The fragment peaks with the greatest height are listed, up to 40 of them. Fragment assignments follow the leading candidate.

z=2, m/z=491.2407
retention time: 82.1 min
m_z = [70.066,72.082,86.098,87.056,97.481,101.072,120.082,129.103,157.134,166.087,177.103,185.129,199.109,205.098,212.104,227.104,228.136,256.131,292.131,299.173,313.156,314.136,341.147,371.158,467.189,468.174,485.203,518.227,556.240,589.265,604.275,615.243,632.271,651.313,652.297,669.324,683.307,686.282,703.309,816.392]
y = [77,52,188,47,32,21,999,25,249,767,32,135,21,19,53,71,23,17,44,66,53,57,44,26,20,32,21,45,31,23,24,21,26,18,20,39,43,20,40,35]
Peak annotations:
Imm-P 70.066
Imm-L/I 86.098
Imm-N 87.056
Imm-F 120.082
a2 157.134
y1 166.087
int GF-CO 177.103
b2 185.129
int PE-CO 199.109
int GF 205.098
int NP 212.104
int PE 227.104
int IN 228.136
int SGF 292.131
b3 299.173
y2 313.156
int PES 314.136
int NPE 341.147
int PESG 371.158
int PESGF 518.227
b7-H2O 651.313
b7-NH3 652.297
b7 669.324
y6 683.307
b8 816.392
Best match: AINPESGFF
Reliability: 95%
Runners-up: none
PTMs: none; Chemical formula: C46H64N10O14; Monoisotopic mass: 980.4603 Da; Explained intensity: 89%; Cleavages seen: 4 of 8; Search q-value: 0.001; Measured neutral mass: 980.467 Da; Stretches of unproven order: A1-I2, P4-G7

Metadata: Sample details: organism: Montipora capitata; material: skeletal matrix; treatment: non-bleached. Cleavage enzyme: trypsin. MS/MS on Q Exactive, fragmentation by HCD.